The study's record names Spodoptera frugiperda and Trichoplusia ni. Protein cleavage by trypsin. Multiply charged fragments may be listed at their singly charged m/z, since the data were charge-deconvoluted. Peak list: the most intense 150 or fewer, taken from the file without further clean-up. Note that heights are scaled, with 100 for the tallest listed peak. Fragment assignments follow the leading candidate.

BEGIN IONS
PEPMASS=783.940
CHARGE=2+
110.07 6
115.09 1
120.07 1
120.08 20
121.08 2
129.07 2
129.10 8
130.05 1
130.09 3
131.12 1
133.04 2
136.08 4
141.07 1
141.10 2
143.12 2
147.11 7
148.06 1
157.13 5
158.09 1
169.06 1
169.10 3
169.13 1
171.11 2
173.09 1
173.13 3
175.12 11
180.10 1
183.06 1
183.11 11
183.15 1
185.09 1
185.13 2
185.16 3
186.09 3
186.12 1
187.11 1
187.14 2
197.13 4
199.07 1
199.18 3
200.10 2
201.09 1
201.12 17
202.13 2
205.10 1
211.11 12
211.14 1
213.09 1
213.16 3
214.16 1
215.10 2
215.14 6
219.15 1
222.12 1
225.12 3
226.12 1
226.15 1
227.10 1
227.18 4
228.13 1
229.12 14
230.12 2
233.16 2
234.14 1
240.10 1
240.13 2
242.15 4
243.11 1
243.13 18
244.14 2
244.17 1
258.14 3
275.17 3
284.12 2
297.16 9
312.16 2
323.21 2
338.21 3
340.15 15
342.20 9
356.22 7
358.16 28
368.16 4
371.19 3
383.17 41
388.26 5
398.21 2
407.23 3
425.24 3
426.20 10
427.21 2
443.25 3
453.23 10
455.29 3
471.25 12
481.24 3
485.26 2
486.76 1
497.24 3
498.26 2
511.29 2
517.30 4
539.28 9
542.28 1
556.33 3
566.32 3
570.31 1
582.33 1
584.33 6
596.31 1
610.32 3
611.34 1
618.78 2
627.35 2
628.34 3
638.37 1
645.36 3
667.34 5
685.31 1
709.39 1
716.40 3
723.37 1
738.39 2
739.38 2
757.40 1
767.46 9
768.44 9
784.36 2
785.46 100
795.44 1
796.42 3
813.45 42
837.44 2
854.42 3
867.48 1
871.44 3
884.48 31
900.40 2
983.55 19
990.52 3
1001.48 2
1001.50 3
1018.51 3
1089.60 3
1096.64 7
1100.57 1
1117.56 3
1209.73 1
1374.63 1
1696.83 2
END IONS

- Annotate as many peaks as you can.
  129.10 [y1-H2O] | 130.09 [y1-NH3] | 141.10 [int(AP-CO)] | 143.12 [int(VA-CO)] | 147.11 [y1] | 169.10 [int(AP)] | 171.11 [int(VA)] | 185.16 [int(LV-CO)] | 199.18 [int(LL-CO)] | 200.10 [int(AQ)] | 201.12 [a2] | 202.13 [a2 13C] | 211.11 [b2-H2O] | 213.16 [int(LV)] | 214.16 [int(LQ-CO)] | 215.14 [int(EL-CO)] | 225.12 [int(EL-H2O)] | 227.18 [int(LL)] | 229.12 [b2] | 230.12 [b2 13C] | 240.13 [int(APA)] | 242.15 [int(LQ)] | 243.13 [int(EL)] | 244.14 [int(EL) 13C] | 258.14 [y2-NH3] | 275.17 [y2] | 297.16 [int(PAQ)] | 338.21 [int(ELL-H2O)] | 340.15 [b3-H2O] | 342.20 [int(VEL)] | 356.22 [int(ELL)] | 358.16 [b3] | 371.19 [int(QEL)] | 388.26 [y3] | 407.23 [y7²⁺] | 443.25 [a4] | 453.23 [b4-H2O] | 455.29 [int(VELL)] | 471.25 [b4] | 517.30 [y4] | 539.28 [int(PAQEL)] | 566.32 [b5-H2O] | 584.33 [b5] | 627.35 [y5-H2O] | 645.36 [y5] | 667.34 [int(PAQELQ)] | 716.40 [y6] | 795.44 [y7-H2O] | 796.42 [y7-NH3] | 813.45 [y7] | 884.48 [y8] | 983.55 [y9] | 1096.64 [y10]

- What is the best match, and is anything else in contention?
    EVELLVAPAQELQK - 99%

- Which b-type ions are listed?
  b2, b3, b4 and b5.

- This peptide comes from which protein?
  Kinesin-related protein 4 (LOC118263352, A0A9R0F4D2, Spodoptera frugiperda), residues 1506 to 1519; it is shared, with other genes numbering 1.

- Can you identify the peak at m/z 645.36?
  At m/z 645.36 the ion is y5, which denotes the last 5 residues (QELQK), charge 1+.